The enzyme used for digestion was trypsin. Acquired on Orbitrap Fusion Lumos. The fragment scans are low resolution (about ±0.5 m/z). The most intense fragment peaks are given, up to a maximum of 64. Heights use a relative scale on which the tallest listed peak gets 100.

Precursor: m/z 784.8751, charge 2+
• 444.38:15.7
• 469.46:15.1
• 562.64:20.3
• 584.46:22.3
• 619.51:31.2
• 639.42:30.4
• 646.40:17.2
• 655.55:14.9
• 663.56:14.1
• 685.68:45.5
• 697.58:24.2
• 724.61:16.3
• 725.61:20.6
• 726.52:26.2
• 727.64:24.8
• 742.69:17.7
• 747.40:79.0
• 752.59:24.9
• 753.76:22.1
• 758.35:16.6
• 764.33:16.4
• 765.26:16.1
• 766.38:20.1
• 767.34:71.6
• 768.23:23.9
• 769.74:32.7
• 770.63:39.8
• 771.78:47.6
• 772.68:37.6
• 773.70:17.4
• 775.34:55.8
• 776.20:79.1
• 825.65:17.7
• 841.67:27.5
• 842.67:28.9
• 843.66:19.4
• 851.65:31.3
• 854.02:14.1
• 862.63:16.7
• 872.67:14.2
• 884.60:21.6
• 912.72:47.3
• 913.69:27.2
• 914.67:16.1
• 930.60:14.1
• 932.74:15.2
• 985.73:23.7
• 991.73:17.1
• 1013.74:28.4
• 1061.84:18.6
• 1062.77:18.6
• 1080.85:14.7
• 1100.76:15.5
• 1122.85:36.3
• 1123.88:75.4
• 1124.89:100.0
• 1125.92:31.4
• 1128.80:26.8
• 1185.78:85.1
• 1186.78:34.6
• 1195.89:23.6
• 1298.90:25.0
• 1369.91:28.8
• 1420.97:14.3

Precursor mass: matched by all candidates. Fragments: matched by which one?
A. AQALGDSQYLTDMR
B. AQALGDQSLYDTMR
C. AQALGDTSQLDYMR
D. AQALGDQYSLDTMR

Option: C; peptide: AQALGDTSQLDYMR. Number of matched b and y ions: 7 for A, 8 for B, 14 for C and 6 for D.

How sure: 0.99
Annotation:
y3+: 469.46
y4+: 584.46
y12++: 685.68
y5+: 697.58
b8-H2O+: 726.52
p-H2O++: 776.20
y6+: 825.65
b9+: 872.67
y7+: 912.72
y7+ 13C: 913.69
b10+: 985.73
y8+: 1013.74
b11+: 1100.76
y9+: 1128.80
y10+: 1185.78
y10+ 13C: 1186.78
y11+: 1298.90
y12+: 1369.91